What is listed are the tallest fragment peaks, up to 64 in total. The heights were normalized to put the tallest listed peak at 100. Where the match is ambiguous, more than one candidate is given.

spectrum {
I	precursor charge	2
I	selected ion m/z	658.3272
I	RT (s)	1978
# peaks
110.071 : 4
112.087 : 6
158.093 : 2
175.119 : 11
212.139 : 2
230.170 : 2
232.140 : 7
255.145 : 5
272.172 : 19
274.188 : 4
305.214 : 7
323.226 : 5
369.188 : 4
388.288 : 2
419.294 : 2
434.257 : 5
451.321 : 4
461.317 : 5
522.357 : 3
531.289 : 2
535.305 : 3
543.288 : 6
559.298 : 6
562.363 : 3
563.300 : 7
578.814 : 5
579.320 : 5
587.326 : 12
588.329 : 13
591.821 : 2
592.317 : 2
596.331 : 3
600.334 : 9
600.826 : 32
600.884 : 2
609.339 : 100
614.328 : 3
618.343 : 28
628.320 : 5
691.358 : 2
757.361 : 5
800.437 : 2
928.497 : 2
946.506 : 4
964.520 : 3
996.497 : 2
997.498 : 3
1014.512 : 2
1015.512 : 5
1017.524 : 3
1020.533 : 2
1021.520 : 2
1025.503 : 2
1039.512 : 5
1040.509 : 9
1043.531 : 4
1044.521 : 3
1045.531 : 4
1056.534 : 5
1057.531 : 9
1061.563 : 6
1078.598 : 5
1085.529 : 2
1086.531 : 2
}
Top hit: (+304.21)-RES(+79.97)WTPR 60% / (+304.21)-RESWT(+79.97)PR 35%
The doubt is over which residue is modified.
Taxon: Homo sapiens | Measured neutral mass: 1314.640 Da
Peaks accounted for (best match): 609.34 -> prec-H3PO4++, 272.17 -> y2, 175.12 -> y1, 305.21 -> tag ion, 112.09 -> immonium R-NH3, 559.30 -> y4, 628.32 -> y5-H3PO4, 461.32 -> b1, 255.15 -> y2-NH3, 757.36 -> b3, 946.51 -> b5-H3PO4, 562.36 -> a2, 158.09 -> y1-NH3

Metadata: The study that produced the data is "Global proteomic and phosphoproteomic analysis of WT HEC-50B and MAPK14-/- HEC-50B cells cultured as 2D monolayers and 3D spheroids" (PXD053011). The sample was obtained from Homo sapiens. Sample details: strain: HEC-50B; material: cells; time: 12 days culture; extract: phosphopeptides (Fe-NTA enrichment); mixed conditions: wild type and MAPK14 knockout, 2D monolayer and 3D spheroid; fraction: 4. The protease here was trypsin. Instrument used: Orbitrap Exploris 480. Fragmentation used: HCD.